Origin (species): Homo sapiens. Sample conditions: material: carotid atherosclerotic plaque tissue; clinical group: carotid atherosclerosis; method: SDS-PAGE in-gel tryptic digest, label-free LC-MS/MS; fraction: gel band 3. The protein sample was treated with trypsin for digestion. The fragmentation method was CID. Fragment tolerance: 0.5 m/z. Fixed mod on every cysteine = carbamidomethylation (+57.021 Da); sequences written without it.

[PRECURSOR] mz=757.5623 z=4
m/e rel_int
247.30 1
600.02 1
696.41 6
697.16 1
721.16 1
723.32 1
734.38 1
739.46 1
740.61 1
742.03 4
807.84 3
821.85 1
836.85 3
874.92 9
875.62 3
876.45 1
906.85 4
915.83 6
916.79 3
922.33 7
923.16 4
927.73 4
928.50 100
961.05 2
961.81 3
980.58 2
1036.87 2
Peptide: not identified